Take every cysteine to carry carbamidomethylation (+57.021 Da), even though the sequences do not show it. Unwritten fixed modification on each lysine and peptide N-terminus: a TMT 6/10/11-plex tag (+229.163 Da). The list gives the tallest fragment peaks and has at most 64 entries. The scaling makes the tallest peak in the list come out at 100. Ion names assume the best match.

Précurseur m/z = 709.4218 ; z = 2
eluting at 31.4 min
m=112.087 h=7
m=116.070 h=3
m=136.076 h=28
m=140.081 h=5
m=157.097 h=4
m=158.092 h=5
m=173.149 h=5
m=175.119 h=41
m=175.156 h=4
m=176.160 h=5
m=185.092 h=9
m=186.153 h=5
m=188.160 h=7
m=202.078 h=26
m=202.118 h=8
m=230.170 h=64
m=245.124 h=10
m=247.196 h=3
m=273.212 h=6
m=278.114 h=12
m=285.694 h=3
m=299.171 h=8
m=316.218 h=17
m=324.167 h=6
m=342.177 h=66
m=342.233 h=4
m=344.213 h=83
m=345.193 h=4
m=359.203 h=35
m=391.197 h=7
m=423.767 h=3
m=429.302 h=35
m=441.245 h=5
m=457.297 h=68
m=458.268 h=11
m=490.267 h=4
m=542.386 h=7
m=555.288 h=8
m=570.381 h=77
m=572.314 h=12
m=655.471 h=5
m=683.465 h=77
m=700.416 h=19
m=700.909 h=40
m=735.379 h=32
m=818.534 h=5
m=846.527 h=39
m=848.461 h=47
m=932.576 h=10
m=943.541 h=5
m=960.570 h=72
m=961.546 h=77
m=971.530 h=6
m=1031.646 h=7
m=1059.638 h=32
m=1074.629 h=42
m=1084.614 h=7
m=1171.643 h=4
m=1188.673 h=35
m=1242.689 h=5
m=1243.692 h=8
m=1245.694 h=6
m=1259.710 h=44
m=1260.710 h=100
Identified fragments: [(175.12, "y(1) +R"), (359.20, "y(3) +PS"), (458.27, "y(4) +V"), (572.31, "y(5) +N"), (735.38, "y(6) +Y"), (848.46, "y(7) +I"), (961.55, "y(8) +I"), (1074.63, "y(9) +I"), (344.21, "b(1) +N"), (457.30, "b(2) +I"), (570.38, "b(3) +I"), (683.47, "b(4) +I"), (846.53, "b(5) +Y"), (960.57, "b(6) +N"), (1059.64, "b(7) +V"), (158.09, "y(1)-NH3"), (245.12, "y(2)-NH3"), (342.18, "y(3)-NH3"), (441.25, "y(4)-NH3"), (555.29, "y(5)-NH3"), (943.54, "b(6)-NH3"), (316.22, "a(1)"), (429.30, "a(2)"), (542.39, "a(3)"), (655.47, "a(4)"), (818.53, "a(5)"), (932.58, "a(6)"), (1031.65, "a(7)"), (700.42, "parent-H2O^2+"), (700.91, "parent-NH3^2+"), (157.10, "int(PS-CO)"), (185.09, "int(PS)"), (278.11, "int(YN)"), (391.20, "int(IYN)"), (490.27, "int(IYNV)"), (112.09, "imm. R-NH3"), (136.08, "imm. Y"), (230.17, "tag ion")]
Possible identities: {"NIIIYNVPSR": "confident, 99%"}
Chemical formula: C62[13C]4H109N16[15N]O17; Precursor mass error: -0.1 ppm; Matched intensity: 78%; Cleavages seen: 8 of 9; Neutral mass: 1416.829 Da; Stretches of unproven order: P8-S9

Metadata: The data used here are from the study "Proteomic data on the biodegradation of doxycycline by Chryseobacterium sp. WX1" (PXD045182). The specimen is from Chryseobacterium sp. P567. Experimental condition: strain: WX1; material: cells; time: 24 h; medium: doxycycline degradation medium. The protease used was trypsin. The measurements used Orbitrap Exploris 480 as the mass spectrometer and HCD for fragmentation.